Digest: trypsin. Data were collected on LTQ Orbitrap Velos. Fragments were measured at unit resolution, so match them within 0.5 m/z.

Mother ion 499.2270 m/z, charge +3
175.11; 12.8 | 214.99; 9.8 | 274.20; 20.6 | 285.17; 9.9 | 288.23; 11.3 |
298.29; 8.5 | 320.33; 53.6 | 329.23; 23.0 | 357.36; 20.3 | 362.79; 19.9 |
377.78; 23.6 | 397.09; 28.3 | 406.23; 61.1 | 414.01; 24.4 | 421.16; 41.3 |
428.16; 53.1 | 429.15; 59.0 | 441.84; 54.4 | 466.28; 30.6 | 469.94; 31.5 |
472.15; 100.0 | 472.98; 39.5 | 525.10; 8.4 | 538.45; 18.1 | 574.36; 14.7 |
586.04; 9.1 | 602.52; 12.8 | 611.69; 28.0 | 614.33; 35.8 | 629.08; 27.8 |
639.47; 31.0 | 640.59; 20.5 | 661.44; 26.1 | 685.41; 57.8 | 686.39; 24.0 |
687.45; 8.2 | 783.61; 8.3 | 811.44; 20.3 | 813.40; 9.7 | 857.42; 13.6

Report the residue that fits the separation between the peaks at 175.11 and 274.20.
Gap: 99.09 | Match: valine (V) | Residue mass: 99.07

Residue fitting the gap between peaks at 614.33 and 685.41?
The spacing of 71.08 matches alanine (A), whose residue mass is 71.04.

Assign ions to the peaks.
y1 +R (175.11); y2 +V (274.20); y3 +M(ox) (421.16); y5 +M(ox)A (639.47); y5^2 (320.33); y6^2 +D (377.78); y7 +G (811.44); y7^2 (406.23); y8^2 +A (441.84); b2 +FH (285.17); b5 +SEI (614.33); b6 +A (685.41); b8 +GD (857.42); b8^2 (429.15); b10^2 +M(ox)A (538.45); b11^2 +M(ox) (611.69); b12^2 +V (661.44); b7-18^2 (362.79); b6+i (686.39)

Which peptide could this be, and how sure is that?
FHSEIAGDM(ox)AM(ox)VR
Chance of being right: 99%

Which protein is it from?
Uncharacterized protein (D5086_022613, A0ACC4BG55), residues 1831 to 1843; number of other genes with the same peptide: 1.

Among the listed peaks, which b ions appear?
b2, b5, b6, b8, b10, b11 and b12.

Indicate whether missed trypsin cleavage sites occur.
Missed sites: 0.

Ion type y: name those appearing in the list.
y1, y2, y3, y5, y6, y7 and y8.